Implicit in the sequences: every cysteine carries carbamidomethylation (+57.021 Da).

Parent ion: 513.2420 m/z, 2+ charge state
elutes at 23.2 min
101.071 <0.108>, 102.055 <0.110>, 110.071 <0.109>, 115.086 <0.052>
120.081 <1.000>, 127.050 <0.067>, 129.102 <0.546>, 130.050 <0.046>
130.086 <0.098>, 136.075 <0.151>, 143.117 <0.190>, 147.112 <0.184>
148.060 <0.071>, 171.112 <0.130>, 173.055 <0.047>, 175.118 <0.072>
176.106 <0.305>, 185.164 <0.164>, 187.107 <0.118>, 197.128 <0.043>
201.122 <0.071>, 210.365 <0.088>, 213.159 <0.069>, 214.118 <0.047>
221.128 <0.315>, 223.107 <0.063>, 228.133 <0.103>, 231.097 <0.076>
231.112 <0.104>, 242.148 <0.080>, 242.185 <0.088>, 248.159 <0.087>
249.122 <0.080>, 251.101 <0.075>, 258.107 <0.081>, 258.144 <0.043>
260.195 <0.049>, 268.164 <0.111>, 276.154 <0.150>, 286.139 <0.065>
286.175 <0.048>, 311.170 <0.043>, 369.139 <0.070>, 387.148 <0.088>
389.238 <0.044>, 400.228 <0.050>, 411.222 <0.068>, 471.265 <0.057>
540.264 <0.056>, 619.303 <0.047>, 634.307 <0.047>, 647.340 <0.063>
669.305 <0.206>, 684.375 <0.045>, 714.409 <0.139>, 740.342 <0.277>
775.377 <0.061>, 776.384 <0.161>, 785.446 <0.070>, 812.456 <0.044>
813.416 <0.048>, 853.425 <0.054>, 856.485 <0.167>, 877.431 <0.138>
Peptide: GDLAEEYTK
Estimated probability: 99%
Lower-ranked matches: none found
Modified residues: none
Monoisotopic mass: 1024.4713 Da
Intensity explained: 26%
Backbone bonds with an ion: 7 of 8
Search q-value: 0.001
From protein: E2 ubiquitin-conjugating enzyme (LOC116296149, A0A6P8I5F4)
Fragment ions: 147.112: y1 +K, 248.159: y2 +T, 411.222: y3 +Y, 540.264: y4 +E, 669.305: y5 +E, 740.342: y6 +A, 853.425: y7 +L, 173.055: b2 +GD, 286.139: b3 +L, 129.102: y1-H2O, 130.086: y1-NH3, 258.144: a3, 102.055: E immonium, 136.075: Y immonium

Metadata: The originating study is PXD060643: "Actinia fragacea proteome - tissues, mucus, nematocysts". Sample from Actinia fragacea. Sample details: extract: SDT buffer protein extract, trypsin digest. Protein digestion was performed with trypsin. How were the spectra acquired? On Q Exactive HF, using HCD.